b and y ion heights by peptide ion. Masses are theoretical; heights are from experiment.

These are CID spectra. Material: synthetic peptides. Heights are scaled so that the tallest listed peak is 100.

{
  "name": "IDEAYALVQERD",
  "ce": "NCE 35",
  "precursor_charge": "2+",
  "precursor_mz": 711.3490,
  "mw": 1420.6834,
  "mzs": [229.118,290.146,358.161,415.722,419.188,429.198,497.254,532.772,547.247,592.261,597.293,644.830,646.315,654.807,663.298,759.400,776.383,830.437,875.451,993.500,1003.509,1064.537,1132.552,1193.580],
  "intensities": [2,8,4,2,24,12,1,5,71,19,9,100,67,10,34,45,38,56,48,30,17,10,12,5],
  "label": ["b2","y2","b3","y7++","y3","b4","y8++","y9++","y4","b5","y10++","b11++","y5","y11++","b6","y6","b7","y7","b8","y8","b9","y9","b10","y10"]
}

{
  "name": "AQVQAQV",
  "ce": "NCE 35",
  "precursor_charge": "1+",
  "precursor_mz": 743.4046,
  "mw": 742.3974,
  "mzs": [246.145,299.171,317.182,427.230,445.241,498.267,544.309,626.326],
  "intensities": [1,6,2,29,15,63,26,100],
  "label": ["y2","b3","y3","b4","y4","b5","y5","b6"]
}

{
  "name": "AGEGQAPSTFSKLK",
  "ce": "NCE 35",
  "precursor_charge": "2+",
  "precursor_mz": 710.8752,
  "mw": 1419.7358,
  "mzs": [258.108,260.197,315.130,388.292,443.188,454.266,475.324,489.785,514.226,582.325,622.392,637.822,646.846,675.357,723.440,810.472,907.525,946.427,978.562,1033.458,1106.620,1161.553,1163.642,1274.638,1292.684],
  "intensities": [2,2,4,2,4,2,5,3,9,15,5,7,5,4,3,4,100,2,37,1,2,3,4,6,1],
  "label": ["b3","y2","b4","y3","b5","y8++","y4","y9++","b6","y11++","y5","b13++","y12++","y13++","y6","y7","y8","b10","y9","b11","y10","b12","y11","b13","y12"]
}